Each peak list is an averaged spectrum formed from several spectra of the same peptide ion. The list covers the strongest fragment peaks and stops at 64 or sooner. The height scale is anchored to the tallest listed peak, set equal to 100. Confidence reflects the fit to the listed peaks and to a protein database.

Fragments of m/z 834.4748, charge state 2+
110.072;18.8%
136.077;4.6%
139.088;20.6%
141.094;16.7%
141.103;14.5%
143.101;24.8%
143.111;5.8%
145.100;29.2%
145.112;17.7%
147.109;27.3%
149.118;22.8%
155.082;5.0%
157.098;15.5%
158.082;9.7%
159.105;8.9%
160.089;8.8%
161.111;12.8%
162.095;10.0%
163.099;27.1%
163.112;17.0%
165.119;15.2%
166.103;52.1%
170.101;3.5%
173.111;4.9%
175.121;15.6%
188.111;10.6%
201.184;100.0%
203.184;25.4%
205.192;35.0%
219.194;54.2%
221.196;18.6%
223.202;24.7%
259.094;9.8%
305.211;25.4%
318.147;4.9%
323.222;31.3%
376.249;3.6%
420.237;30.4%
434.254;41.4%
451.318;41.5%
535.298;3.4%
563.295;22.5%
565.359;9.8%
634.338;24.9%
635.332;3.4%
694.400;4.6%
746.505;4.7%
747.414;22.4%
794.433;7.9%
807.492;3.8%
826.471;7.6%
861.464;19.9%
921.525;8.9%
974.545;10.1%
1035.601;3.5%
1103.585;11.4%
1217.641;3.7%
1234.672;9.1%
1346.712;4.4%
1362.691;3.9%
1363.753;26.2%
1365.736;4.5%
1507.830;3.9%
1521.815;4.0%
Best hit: (itraq8)-EEALNLENK(itraq8), probability 99%
Monoisotopic mass: 1666.9351 Da; Intensity explained: 24%; Protein: Fatty acid oxidation complex subunit alpha (fadB, P21177); Protein's organism: Escherichia coli
Assigned peaks: 305.211 [tag ion], 434.254 [b1], 451.318 [y1], 535.298 [a2], 563.295 [b2], 565.359 [y2], 634.338 [b3], 635.332 [b3+i], 694.400 [y3], 747.414 [b4], 807.492 [y4], 861.464 [b5], 921.525 [y5], 974.545 [b6], 1103.585 [b7], 1217.641 [b8], 1234.672 [y8]

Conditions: The sample analysed here came from Escherichia coli. MS2 fragmentation method: HCD.